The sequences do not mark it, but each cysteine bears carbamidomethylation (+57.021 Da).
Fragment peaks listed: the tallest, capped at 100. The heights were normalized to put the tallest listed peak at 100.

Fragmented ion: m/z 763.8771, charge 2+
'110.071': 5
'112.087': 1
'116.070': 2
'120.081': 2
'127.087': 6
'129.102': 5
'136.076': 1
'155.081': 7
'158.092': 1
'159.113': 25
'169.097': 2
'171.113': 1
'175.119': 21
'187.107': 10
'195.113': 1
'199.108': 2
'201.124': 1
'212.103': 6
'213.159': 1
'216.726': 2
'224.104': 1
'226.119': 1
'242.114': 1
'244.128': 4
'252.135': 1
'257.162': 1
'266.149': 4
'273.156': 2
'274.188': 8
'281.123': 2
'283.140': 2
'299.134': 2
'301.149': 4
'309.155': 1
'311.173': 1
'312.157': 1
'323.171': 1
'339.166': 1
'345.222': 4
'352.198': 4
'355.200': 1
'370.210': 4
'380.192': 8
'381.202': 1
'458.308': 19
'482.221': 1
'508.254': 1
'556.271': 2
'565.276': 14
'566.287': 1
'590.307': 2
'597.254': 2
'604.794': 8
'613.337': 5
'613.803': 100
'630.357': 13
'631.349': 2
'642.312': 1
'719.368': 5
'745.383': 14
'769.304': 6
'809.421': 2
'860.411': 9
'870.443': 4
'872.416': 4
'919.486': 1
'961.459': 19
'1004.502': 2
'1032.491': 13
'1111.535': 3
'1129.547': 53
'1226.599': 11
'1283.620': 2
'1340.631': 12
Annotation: 175.119 (y1 +R) | 345.222 (y3 +GI) | 458.308 (y4 +L) | 630.357 (y6 +GD) | 745.383 (y7 +D) | 860.411 (y8 +D) | 961.459 (y9 +T) | 1032.491 (y10 +A) | 1129.547 (y11 +P) | 565.276 (y11²⁺) | 1226.599 (y12 +P) | 613.803 (y12²⁺) | 1283.620 (y13 +G) | 642.312 (y13²⁺) | 1340.631 (y14 +G) | 187.107 (b2 +SV) | 244.128 (b3 +G) | 301.149 (b4 +G) | 566.287 (b7 +PPA) | 158.092 (y1-NH3) | 613.337 (y6-NH3) | 1111.535 (y11-H2O) | 556.271 (y11-H2O²⁺) | 604.794 (y12-H2O²⁺) | 169.097 (b2-H2O) | 226.119 (b3-H2O) | 283.140 (b4-H2O) | 380.192 (b5-H2O) | 159.113 (a2) | 273.156 (a4) | 127.087 (internal GP-CO) | 155.081 (internal GP) | 171.113 (internal LG) | 195.113 (internal PP) | 212.103 (internal GGP) | 252.135 (internal GPP) | 266.149 (internal PPA) | 309.155 (internal GGPP) | 311.173 (internal VGGP) | 323.171 (internal GPPA) | 482.221 (internal PPATD) | 597.254 (internal PPATDD) | 112.087 (R-NH3 immonium)
Proposed peptides: {"SVGGPPATDDGDLGIR": "firm, 99%"}
Formula: C63H103N19O25; Precursor mass error: +1.6 ppm; Explained intensity: 85%; Cleavages seen: 12 of 15; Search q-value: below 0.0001; Protein: NADH:riboflavin 5'-phosphate oxidoreductase (NADH:FMN oxidoreductase) (FRAAL3291, Q0RKM2); Position in protein: 163-178; Precursor neutral mass: 1525.740 Da

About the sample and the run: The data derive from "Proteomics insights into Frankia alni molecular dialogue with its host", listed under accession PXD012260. Organism(s): Frankia alni ACN14a. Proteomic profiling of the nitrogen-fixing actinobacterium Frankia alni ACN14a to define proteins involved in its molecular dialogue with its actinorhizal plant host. Experimental condition: strain: ACN14a. The peptides result from digestion with trypsin. Data were collected on Q Exactive.